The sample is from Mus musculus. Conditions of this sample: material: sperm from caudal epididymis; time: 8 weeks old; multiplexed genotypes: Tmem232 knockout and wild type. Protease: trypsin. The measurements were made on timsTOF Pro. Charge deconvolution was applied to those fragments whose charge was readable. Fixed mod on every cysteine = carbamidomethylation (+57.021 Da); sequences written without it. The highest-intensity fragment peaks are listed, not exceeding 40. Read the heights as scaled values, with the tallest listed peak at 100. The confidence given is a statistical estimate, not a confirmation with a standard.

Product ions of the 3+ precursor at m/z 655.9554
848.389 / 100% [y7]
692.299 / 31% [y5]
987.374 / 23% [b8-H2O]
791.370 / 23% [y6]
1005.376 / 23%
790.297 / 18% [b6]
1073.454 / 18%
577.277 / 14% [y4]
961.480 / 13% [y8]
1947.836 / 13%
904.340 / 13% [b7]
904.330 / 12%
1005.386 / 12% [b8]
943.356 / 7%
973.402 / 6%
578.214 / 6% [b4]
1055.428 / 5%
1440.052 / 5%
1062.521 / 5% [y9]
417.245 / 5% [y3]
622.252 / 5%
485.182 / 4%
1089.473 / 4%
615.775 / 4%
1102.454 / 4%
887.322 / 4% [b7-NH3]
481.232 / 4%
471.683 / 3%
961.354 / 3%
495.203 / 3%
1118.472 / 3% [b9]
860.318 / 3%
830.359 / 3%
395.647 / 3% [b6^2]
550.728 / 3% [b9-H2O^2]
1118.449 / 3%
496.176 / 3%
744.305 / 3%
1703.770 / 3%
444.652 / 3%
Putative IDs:
1. TCRCPDNTLGVDCIER - near certain
Modified residues: only the fixed ones | Molecular formula: C76H128N26O29S3 | Theoretical neutral mass: 1964.8503 Da | Precursor mass error: -3.0 ppm | Share of listed intensity explained: 66% | Backbone bonds with an ion: 9 of 15 | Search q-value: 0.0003 | Precursor neutral mass: 1964.844 Da | Residues whose order the peaks leave open: T1-C4, P5-D6, I14-R16